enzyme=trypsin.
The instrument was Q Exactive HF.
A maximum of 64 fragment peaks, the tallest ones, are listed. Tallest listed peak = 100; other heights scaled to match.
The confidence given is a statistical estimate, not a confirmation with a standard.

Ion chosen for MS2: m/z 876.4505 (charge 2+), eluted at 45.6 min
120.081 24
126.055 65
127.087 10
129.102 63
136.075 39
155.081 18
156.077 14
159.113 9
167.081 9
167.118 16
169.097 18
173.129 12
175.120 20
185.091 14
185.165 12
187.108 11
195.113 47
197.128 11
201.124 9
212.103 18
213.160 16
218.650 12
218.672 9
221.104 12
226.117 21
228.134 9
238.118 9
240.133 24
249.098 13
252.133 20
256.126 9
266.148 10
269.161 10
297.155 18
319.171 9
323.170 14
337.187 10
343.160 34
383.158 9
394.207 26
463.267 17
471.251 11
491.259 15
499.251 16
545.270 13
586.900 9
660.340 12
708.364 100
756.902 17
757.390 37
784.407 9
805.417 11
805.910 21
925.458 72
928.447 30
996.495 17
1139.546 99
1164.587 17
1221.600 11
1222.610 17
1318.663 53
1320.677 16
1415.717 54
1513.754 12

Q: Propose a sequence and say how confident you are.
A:
  AAPPPPGPAAPAGAWNGPR, almost certain, 99%

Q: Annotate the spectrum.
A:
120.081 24 n/a
126.055 65 n/a
127.087 10 n/a
129.102 63 n/a
136.075 39 n/a
155.081 18 n/a
156.077 14 n/a
159.113 9 n/a
167.081 9 n/a
167.118 16 n/a
169.097 18 n/a
173.129 12 n/a
175.120 20 y1
185.091 14 n/a
185.165 12 n/a
187.108 11 n/a
195.113 47 n/a
197.128 11 n/a
201.124 9 n/a
212.103 18 n/a
213.160 16 n/a
218.650 12 n/a
218.672 9 n/a
221.104 12 n/a
226.117 21 GPA internal
228.134 9 n/a
238.118 9 n/a
240.133 24 b3
249.098 13 n/a
252.133 20 PPG internal
256.126 9 n/a
266.148 10 APP internal
269.161 10 n/a
297.155 18 GPAA internal
319.171 9 b4-H2O
323.170 14 PGPA internal
337.187 10 b4
343.160 34 n/a
383.158 9 n/a
394.207 26 PGPAA internal
463.267 17 n/a
471.251 11 n/a
491.259 15 PPGPAA internal
499.251 16 n/a
545.270 13 n/a
586.900 9 n/a
660.340 12 n/a
708.364 100 y15 2+
756.902 17 y16 2+
757.390 37 n/a
784.407 9 n/a
805.417 11 y17 2+
805.910 21 n/a
925.458 72 y9
928.447 30 n/a
996.495 17 y10
1139.546 99 n/a
1164.587 17 y12
1221.600 11 y13
1222.610 17 n/a
1318.663 53 y14
1320.677 16 n/a
1415.717 54 y15
1513.754 12 n/a

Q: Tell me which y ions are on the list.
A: y1, y9, y10, y12, y13, y14, y15, y16 and y17.

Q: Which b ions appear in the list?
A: b3 and b4.

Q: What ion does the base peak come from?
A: Assignment for m/z 708.364: y15 2+, i.e. the last 15 residues (PPGPAAPAGAWNGPR), charge 2+.

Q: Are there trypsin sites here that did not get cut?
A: Missed cleavages: none.